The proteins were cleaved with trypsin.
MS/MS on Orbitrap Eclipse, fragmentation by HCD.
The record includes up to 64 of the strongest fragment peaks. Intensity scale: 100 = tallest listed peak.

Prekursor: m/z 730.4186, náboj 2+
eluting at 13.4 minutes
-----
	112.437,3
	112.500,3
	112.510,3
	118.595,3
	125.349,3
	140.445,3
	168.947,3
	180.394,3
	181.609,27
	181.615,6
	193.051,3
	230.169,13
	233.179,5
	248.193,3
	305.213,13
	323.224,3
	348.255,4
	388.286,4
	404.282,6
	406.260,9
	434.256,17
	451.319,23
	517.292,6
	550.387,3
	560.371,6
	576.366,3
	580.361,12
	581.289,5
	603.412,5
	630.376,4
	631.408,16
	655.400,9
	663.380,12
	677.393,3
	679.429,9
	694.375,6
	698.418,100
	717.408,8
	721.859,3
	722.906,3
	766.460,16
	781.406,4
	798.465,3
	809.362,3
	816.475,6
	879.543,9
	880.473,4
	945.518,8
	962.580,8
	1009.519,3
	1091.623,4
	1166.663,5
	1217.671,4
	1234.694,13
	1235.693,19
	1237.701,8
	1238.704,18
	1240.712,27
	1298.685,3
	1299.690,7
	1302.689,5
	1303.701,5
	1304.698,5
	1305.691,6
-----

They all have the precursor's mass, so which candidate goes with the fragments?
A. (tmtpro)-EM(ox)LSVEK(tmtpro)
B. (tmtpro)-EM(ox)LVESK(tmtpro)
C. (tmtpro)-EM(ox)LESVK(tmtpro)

The answer is A.

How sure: 0.99
Labelled peaks:
y1	451.319
y2	580.361
y3	679.429
y4	766.460
y5	879.543
b1	434.256
b2	581.289
b3	694.375
b4	781.406
b5	880.473
b6	1009.519
y6-CH4SO	962.580
b2-CH4SO	517.292
b3-CH4SO	630.376
b4-CH4SO	717.408
b5-CH4SO	816.475
b6-CH4SO	945.518
a1	406.260
precursor-CH4SO 2+	698.418
intact tag	305.213